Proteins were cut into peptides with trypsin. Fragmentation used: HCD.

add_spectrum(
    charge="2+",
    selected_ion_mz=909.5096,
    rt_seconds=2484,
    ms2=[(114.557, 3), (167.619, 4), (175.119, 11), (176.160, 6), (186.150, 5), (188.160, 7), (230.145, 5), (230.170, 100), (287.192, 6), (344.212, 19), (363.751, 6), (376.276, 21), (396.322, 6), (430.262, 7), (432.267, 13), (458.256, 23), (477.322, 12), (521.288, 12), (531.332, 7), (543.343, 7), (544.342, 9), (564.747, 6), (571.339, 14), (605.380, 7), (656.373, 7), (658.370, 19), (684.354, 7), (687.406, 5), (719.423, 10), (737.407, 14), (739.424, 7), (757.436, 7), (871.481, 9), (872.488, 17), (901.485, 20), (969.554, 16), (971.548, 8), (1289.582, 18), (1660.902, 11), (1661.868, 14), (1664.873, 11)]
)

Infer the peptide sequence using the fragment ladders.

At charge 2+, a precursor m/z of 909.5096 gives a neutral mass of 1817.005 Da.

y-ion series, C-terminus onward, starting at 19.018 (water plus a proton):
y1 376.276: +357.258 = K(+229.16)
y2 477.322: +101.046 = T
y3 605.380: +128.058 = Q
y4 719.423: +114.043 = N
From: last y ion; to: whole peptide (MH+); difference: 1098.59 = unidentified residues

b ions in order from the N-terminus, measured from a proton (1.007):
b1 344.212: +343.205 = N with the terminal +229.16
b2 458.256: +114.044 = N
b3 571.339: +113.083 = L/I
b4 658.370: +87.031 = S
b5 757.436: +99.066 = V
b6 871.481: +114.045 = N

b 871.481 plus y 719.423 differs from the neutral mass plus two protons by 228.12 = a gap (could be D + L/I, or E + V, in either order)

Putting the steps together: [TMT6plex]-NNLSVN[228.12 Da]NQTK[TMT6plex]. This is not a full sequence. L = Leu or Ile.

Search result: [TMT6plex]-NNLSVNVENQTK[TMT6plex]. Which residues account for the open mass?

VE accounts for the 228.12 gap (calc. 228.111).
The peptide's calculated mass is 1817.005 Da.

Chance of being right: 0.99
Peak labels:
230.170 → cleaved tag
344.212 → b1
376.276 → y1
430.262 → a2
458.256 → b2
477.322 → y2
543.343 → a3
571.339 → b3
605.380 → y3
658.370 → b4
719.423 → y4
739.424 → b5-H2O
757.436 → b5
871.481 → b6